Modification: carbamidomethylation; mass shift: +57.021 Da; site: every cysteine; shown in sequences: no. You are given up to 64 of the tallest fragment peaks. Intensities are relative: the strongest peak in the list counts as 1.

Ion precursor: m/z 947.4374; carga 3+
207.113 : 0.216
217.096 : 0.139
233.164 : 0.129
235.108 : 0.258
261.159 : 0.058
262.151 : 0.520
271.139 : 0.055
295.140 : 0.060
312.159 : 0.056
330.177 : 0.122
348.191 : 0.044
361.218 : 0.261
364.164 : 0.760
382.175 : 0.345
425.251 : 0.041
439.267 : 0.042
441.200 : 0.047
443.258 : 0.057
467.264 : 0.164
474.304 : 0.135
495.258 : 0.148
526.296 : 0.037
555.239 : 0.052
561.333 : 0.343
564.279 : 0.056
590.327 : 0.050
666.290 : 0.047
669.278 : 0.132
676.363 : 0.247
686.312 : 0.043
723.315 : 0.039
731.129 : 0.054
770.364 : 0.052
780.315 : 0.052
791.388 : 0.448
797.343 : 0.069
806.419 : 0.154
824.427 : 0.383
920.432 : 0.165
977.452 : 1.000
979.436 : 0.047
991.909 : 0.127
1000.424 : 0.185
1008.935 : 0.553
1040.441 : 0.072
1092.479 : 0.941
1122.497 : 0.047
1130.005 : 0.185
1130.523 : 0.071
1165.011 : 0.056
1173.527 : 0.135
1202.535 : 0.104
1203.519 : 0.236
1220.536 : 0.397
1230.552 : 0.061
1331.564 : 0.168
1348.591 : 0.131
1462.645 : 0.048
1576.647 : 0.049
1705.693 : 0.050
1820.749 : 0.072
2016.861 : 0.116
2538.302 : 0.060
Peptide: FSFLSK[+114.0429]PVDENNQQDGEDDSLVSR
Reliability: firm
Chemical formula: C119H182N34O47 | Precursor mass error: +0.3 ppm | Matched intensity: 91% | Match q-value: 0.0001 | Source protein: Nuclear pore complex protein Nup98-Nup96 (Nup98, Q6PFD9) | Species: Mus musculus | Residues the ladder does not order: F1-S2, P7-V8, D9-N11, S23-R24
Assigned peaks: y2 = 262.151, y3 = 361.218, y4 = 474.304, y5 = 561.333, y6 = 676.363, y7 = 791.388, y8 = 920.432, y9 = 977.452, y10 = 1092.479, y11 = 1220.536, y12 = 1348.591, y13 = 1462.645, y16 = 1820.749, y18 = 2016.861, y18++ = 1008.935, y19++ = 1130.005, y20++ = 1173.527, b2 = 235.108, b3 = 382.175, b4 = 495.258, b6 = 824.427, y11-H2O = 1202.535, y11-NH3 = 1203.519, y12-NH3 = 1331.564, y12-NH3++ = 666.290, y13-NH3++ = 723.315, y18-NH3++ = 1000.424, y20-NH3++ = 1165.011, b2-H2O = 217.096, b3-H2O = 364.164, b5-H2O = 564.279, b6-H2O = 806.419, a2 = 207.113, a4 = 467.264, int(FL-CO) = 233.164, int(FL) = 261.159, int(SK[+114.0429]) = 330.177, int(SFL) = 348.191, int(LSK[+114.0429]-H2O) = 425.251, int(K[+114.0429]PV) = 439.267, int(PVDE) = 441.200, int(LSK[+114.0429]) = 443.258, int(SK[+114.0429]PV) = 526.296, int(PVDEN) = 555.239, int(FLSK[+114.0429]) = 590.327, int(PVDENN) = 669.278

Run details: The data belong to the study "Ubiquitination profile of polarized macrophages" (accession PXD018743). The sample is from Mus musculus. The digestion used trypsin. Mass spectrometer: Q Exactive. Fragmentation method: HCD.